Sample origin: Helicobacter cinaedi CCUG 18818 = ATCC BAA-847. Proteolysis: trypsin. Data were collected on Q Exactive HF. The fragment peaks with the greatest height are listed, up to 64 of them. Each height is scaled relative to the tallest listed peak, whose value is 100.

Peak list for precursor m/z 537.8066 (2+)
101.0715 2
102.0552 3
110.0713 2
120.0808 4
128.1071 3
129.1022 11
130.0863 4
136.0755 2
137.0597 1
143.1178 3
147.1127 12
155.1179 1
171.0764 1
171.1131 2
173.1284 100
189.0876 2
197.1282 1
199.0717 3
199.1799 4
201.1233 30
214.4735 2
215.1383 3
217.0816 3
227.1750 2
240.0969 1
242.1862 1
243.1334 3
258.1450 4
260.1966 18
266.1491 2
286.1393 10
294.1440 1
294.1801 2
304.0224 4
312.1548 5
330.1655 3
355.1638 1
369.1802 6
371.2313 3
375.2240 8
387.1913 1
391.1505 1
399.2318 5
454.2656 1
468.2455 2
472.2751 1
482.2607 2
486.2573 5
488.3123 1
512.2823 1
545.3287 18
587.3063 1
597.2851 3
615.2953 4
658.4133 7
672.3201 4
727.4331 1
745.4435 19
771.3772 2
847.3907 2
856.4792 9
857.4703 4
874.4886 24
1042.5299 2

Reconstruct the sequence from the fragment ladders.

Precursor neutral mass is 1073.599 Da (m/z 537.8066, charge state 2+).

y series, read from the C-terminus, starting from water plus a proton (19.018):
y1 147.1127: +128.0949 = K
y2 260.1966: +113.0839 = L/I
y3 375.2240: +115.0274 = D
y4 488.3123: +113.0883 = L/I
y5 545.3287: +57.0164 = G
y6 658.4133: +113.0846 = L/I
y7 745.4435: +87.0302 = S
y8 874.4886: +129.0451 = E
Spacing between the final y ion and MH+: 200.12 = a gap that fits L/I + S, or T + V (order open)

b series (read from the N-terminus; start 1.007, a proton):
b2 201.1233: +200.1160 = a gap that fits L/I + S, or T + V (order open)
b3 330.1655: +129.0422 = E
b 587.3063: +257.1408 = a gap that fits E + K, or R + T (order open)

These steps get as far as (200.1160 Da)ESLGLDLK, leaving the gaps open. Each L may be isoleucine.

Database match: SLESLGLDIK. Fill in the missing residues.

SL accounts for the 200.1160 gap (calc. 200.116).
The whole peptide comes to 1073.597 Da, against 1073.599 measured.

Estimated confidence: 0.99
Peak assignments: 147.11 (y1); 260.20 (y2); 375.22 (y3); 488.31 (y4); 545.33 (y5); 658.41 (y6); 745.44 (y7); 874.49 (y8); 201.12 (b2); 330.17 (b3); 587.31 (b6); 129.10 (y1-H2O); 130.09 (y1-NH3); 242.19 (y2-H2O); 727.43 (y7-H2O); 856.48 (y8-H2O); 312.15 (b3-H2O); 173.13 (a2); 143.12 (internal LG-CO); 171.11 (internal LG); 189.09 (internal ES-CO); 199.07 (internal ES-H2O); 215.14 (internal LE-CO); 217.08 (internal ES); 243.13 (internal LE); 258.15 (internal SLG); 286.14 (internal GLD); 371.23 (internal SLGL); 102.06 (immonium E)